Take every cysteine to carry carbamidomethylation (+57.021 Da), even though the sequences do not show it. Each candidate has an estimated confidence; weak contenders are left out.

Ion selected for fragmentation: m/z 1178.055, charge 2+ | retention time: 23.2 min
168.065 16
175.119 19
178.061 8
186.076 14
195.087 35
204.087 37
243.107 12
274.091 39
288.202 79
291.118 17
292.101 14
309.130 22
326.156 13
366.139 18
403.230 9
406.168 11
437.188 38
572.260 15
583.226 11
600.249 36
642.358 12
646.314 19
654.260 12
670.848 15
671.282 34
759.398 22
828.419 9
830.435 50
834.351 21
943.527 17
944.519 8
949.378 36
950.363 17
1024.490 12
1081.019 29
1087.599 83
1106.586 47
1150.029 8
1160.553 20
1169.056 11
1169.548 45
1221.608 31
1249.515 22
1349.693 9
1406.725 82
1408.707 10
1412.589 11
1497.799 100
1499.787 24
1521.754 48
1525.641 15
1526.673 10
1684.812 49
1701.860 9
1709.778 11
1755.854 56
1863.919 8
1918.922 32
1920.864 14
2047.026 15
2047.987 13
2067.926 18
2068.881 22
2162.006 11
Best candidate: GHNQYAYDGKDYIALNEDLR
Est. probability: 99%
Theoretical neutral mass: 2354.0927 Da
Share of listed intensity explained: 63%
Backbone bonds with an ion: 17 of 19
Residues the ladder does not order: G1-H2, N16-E17
Ions assigned: 175.119 y1; 288.202 y2; 403.230 y3; 646.314 y5; 759.398 y6; 830.435 y7; 943.527 y8; 1106.586 y9; 1221.608 y10; 1349.693 y11; 1406.725 y12; 1521.754 y13; 1684.812 y14; 1755.854 y15; 1918.922 y16; 1081.019 y18^2+; 195.087 b2; 309.130 b3; 437.188 b4; 600.249 b5; 671.282 b6; 834.351 b7; 949.378 b8; 1249.515 b11; 1412.589 b12; 1709.778 b15; 291.118 b3-18; 292.101 b3-17; 583.226 b5-17; 654.260 b6-17; 572.260 a5; 1169.056 parent-18^2+; 1169.548 parent-17^2+; 243.107 int NQ; 406.168 int NQY

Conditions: The material is from Homo sapiens. The study asks which proteins human primary monocyte-derived macrophages secrete in extracellular vesicles during influenza A virus infection. Vesicles were isolated from macrophage culture supernatants and analysed by LC-MS/MS. Extracellular vesicles isolated from macrophage culture supernatants, digested and analysed by LC-MS/MS on a Q Exactive. Sample conditions: material: extracellular vesicles from monocyte-derived macrophages. The fragmentation method was HCD.